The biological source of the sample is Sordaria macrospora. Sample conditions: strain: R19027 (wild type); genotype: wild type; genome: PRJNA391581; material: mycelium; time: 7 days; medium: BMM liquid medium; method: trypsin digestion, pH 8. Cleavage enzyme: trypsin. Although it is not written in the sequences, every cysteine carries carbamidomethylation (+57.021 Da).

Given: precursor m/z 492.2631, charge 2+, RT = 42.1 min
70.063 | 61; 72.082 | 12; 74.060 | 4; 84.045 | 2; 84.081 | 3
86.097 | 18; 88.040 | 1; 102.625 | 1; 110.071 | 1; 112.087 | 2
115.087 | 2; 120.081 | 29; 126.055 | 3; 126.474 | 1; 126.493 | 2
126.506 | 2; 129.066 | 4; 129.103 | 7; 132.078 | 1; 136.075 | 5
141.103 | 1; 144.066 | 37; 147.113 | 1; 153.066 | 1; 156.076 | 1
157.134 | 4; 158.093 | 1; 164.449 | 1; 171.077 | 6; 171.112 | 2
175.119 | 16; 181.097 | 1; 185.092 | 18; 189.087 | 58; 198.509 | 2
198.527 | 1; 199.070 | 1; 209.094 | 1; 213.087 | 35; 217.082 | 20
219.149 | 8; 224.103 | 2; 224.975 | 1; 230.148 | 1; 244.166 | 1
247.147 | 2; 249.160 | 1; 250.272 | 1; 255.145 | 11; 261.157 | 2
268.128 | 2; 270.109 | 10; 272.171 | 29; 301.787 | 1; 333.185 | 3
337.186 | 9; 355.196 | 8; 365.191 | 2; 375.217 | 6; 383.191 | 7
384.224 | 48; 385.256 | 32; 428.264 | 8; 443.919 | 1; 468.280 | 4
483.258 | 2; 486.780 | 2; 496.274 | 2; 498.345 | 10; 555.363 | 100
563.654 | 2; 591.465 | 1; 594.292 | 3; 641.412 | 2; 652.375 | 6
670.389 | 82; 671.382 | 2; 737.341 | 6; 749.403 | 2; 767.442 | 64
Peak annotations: 175.12 -> y1 +R; 272.17 -> y2 +P; 385.26 -> y3 +L; 498.35 -> y4 +L; 555.36 -> y5 +G; 670.39 -> y6 +D; 767.44 -> y7 +P; 384.22 -> y7++; 217.08 -> b2 +DT; 158.09 -> y1-NH3; 255.15 -> y2-NH3; 652.38 -> y6-H2O; 375.22 -> y7-H2O++; 199.07 -> b2-H2O; 88.04 -> a1; 189.09 -> a2; 483.26 -> precursor-H2O++; 171.11 -> int. GL; 185.09 -> int. PD-CO; 213.09 -> int. PD; 270.11 -> int. PDG; 383.19 -> int. PDGL; 496.27 -> int. PDGLL; 74.06 -> imm(T); 86.10 -> imm(L/I); 112.09 -> imm(R-NH3)
Assignment: DTPDGLLPR
Reliability: 99%
PTMs: none
Chemical formula: C42H70N12O15
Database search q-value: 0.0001
Protein match: Frequency clock protein (SMACR_03705, A0A8S9A1R1)
Residues: 308-316
Taxon: Sordaria macrospora
Residues whose order the peaks leave open: D1-T2